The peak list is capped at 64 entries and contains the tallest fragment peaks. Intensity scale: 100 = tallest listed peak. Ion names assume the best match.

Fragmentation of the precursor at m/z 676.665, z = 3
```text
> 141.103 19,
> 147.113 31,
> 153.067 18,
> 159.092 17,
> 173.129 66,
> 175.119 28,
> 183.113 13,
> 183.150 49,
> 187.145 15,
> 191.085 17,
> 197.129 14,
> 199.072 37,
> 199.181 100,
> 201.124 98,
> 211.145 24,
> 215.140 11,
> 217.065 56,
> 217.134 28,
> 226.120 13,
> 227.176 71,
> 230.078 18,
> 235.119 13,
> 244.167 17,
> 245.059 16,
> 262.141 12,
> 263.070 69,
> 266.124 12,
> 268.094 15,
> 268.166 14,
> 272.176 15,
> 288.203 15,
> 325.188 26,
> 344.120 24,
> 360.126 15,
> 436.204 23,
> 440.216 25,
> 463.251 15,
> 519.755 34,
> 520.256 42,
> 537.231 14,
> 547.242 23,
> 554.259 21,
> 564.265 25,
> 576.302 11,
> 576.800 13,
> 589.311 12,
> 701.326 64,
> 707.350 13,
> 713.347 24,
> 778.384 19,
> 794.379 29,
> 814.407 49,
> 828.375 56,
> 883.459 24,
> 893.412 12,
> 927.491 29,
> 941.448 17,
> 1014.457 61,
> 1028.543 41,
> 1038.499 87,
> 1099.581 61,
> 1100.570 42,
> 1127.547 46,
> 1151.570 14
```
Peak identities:
- y1 +K, 147.113
- y2 +D, 262.141
- y4 +SS, 436.204
- y5 +Q, 564.265
- y6 +H, 701.326
- y7 +L, 814.407
- y8 +L, 927.491
- y9 +T, 1028.543
- y10 +A, 1099.581
- y14^2, 778.384
- y16^2 +PL, 883.459
- y16^3, 589.311
- b2 +M[Oxidation]D, 263.070
- b3 +P, 360.126
- b17^2, 941.448
- y5-NH3, 547.242
- b2-CH4SO, 199.072
- b2-H2O, 245.059
- PLN internal, 325.188
- NDN internal, 344.120
- DPLN internal, 440.216
- PLNDN internal, 554.259
Peptide candidates:
- M[Oxidation]DPLNDNIATLLHQSSDK, probability 99%
Chemical formula: C84H138N24O32S; Calculated mass: 2026.9630 Da; Matched intensity: 34%; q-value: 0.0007; Species: Homo sapiens; Measured neutral mass: 2026.973 Da; Order not fixed by the main ion series: M1-D2, N5-I8

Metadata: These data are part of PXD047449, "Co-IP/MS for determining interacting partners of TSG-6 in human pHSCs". Source species: Homo sapiens. The digest was prepared with trypsin. Peptides were fragmented with HCD and the spectra were recorded on Orbitrap Fusion.